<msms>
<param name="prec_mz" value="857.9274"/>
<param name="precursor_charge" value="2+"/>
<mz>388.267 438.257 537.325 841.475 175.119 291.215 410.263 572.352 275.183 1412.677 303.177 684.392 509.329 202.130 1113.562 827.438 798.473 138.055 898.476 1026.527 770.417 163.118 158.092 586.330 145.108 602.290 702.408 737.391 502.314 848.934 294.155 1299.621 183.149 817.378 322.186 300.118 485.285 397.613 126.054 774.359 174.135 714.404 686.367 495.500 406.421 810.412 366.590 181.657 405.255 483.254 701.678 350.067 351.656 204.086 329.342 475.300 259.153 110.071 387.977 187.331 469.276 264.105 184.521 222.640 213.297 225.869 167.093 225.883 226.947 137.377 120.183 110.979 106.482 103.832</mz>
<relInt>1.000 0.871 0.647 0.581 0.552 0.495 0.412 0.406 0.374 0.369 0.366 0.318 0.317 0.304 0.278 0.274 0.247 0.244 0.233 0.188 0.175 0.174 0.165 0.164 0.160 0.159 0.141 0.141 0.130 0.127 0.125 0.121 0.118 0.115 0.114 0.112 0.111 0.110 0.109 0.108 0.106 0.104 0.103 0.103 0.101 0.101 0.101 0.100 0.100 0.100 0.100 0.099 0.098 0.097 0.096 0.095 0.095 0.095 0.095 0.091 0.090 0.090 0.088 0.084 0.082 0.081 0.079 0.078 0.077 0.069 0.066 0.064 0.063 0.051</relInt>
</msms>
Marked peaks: 175.119 is y1+ +R, 586.330 is y6+, 770.417 is y8+ +PS, 827.438 is y9+ +G, 898.476 is y10+ +A, 1026.527 is y12+ +GA, 1113.562 is y13+ +S, 1299.621 is y15+ +GE, 1412.677 is y16+ +P(ox), 202.130 is b1+ +(itraq4)-G, 303.177 is b2+ +T, 602.290 is b5+ +P(ox)GE, 817.378 is b8+ +SGA, 158.092 is y1-NH3+, 810.412 is y9-NH3+, 174.135 is a1+, 275.183 is a2+, 848.934 is precursor-H2O++, 300.118 is internal P(ox)GE, 145.108 is cleaved tag
Putative peptide: (itraq4)-GTP(ox)GESGAAGPSGPIGSR
Conf.: 90%
Mods: an iTRAQ 4-plex tag on the N-terminus and oxidation on P3 | Molecular formula: C67[13C]3H115N22[15N]O27 | Theoretical neutral mass: 1713.8404 Da | Intensity explained: 31% | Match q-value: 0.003 | Protein match: Collagen alpha-2(I) chain (Col1a2, Q01149) | Measured neutral mass: 1713.840 Da

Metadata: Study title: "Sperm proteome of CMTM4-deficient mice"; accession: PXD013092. Organism(s): Mus musculus. Sample conditions: material: sperm; itraq mix: Cmtm4 knockout and wild type. Digestion: trypsin. The instrument used was Q Exactive.